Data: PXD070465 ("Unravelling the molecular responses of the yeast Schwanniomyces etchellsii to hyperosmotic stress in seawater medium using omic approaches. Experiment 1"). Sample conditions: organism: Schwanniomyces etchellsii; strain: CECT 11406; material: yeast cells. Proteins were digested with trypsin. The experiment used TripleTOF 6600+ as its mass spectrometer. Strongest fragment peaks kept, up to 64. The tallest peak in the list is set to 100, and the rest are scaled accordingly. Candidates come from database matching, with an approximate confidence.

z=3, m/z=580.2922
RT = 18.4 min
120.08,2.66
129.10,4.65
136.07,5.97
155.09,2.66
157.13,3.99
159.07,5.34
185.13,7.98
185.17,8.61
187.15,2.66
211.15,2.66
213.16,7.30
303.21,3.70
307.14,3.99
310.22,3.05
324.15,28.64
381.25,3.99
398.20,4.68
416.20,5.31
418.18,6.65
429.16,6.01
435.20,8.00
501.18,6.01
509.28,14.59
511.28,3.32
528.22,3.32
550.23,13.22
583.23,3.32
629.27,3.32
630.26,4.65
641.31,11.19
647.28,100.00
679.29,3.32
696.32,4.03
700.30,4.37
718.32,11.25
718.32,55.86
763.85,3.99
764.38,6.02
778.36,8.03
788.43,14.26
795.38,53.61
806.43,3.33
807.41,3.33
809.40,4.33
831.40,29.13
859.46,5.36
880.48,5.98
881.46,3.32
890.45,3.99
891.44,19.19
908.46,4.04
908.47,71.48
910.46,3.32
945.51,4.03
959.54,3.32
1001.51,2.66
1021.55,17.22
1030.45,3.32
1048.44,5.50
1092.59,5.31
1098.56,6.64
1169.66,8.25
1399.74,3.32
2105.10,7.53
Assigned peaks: 307.14 = y2 +C[Carbamidomethyl]K | 435.20 = y3 +Q | 550.23 = y4 +D | 647.28 = y5 +P | 324.15 = y5++ | 718.32 = y6 +A | 831.40 = y7 +I | 416.20 = y7++ | 1001.51 = y9 +GL | 1098.56 = y10 +P | 763.85 = y14++ | 213.16 = b2 +LV | 641.31 = b6 | 795.38 = b8 +PG | 908.47 = b9 +L | 1021.55 = b10 +I | 1092.59 = b11 +A | 418.18 = y3-NH3 | 629.27 = y5-H2O | 630.26 = y5-NH3 | 700.30 = y6-H2O | 778.36 = b8-NH3 | 890.45 = b9-H2O | 891.44 = b9-NH3 | 185.17 = a2 | 880.48 = a9 | 157.13 = int IA-CO | 185.13 = int IA | 381.25 = int PGLI | 429.16 = int GPNC[Carbamidomethyl] | 501.18 = int PDQC[Carbamidomethyl]
Rank 1: LVGPNC[Carbamidomethyl]PGLIAPDQC[Carbamidomethyl]K - confident, 99%
Modifications: carbamidomethylation on C6 and carbamidomethylation on C15 | Share of listed intensity explained: 76% | Backbone bonds with an ion: 10 of 15 | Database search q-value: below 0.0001 | Measured neutral mass: 1737.855 Da